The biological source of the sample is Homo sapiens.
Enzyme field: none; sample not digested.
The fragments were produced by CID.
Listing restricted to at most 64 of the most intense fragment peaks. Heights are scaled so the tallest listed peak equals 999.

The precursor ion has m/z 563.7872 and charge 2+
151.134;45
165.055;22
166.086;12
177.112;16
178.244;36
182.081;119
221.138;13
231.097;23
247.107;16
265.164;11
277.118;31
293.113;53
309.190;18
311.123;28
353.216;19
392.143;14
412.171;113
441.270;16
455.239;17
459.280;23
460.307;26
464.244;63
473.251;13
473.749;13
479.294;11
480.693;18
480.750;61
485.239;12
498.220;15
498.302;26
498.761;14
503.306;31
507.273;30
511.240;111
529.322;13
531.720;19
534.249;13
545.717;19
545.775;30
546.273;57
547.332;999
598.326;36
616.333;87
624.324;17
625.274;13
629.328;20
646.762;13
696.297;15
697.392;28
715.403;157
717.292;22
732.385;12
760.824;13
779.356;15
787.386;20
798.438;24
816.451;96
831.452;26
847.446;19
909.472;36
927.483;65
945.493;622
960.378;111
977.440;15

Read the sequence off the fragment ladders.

The neutral mass is 1125.560 Da for the 2+ precursor at m/z 563.7872.

We read the y series from the C-terminus, starting from water plus a proton (19.018):
y1 182.081: +163.063 = Y
y2 311.123: +129.042 = E
y3 412.171: +101.048 = T
y4 511.240: +99.069 = V
y5 624.324: +113.084 = L/I
y6 787.386: +163.062 = Y
From the final y ion to the whole peptide (MH+): 339.18 = an unread stretch

The b series is read from the N-terminus and starts from a proton (1.007):
b? 616.333: +615.326 = an unread stretch
b? 715.403: +99.070 = V
b? 816.451: +101.048 = T
b? 945.493: +129.042 = E
(MH+ - H2O) less the final b ion: 163.06 = Y

Partial sequence: <339.18>YLVTEY. Read L as L or I.

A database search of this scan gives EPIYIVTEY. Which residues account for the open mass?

The gap of 339.18 is EPI, calculated 339.179.
The peptide's calculated mass is 1125.559 Da.

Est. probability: 99%
Identified fragments: [(182.08, "y1"), (311.12, "y2"), (412.17, "y3"), (511.24, "y4"), (624.32, "y5"), (787.39, "y6"), (616.33, "b5"), (715.40, "b6"), (816.45, "b7"), (945.49, "b8"), (293.11, "y2-H2O"), (485.24, "b4-H2O"), (598.33, "b5-H2O"), (697.39, "b6-H2O"), (798.44, "b7-H2O"), (927.48, "b8-H2O"), (231.10, "internal-TE")]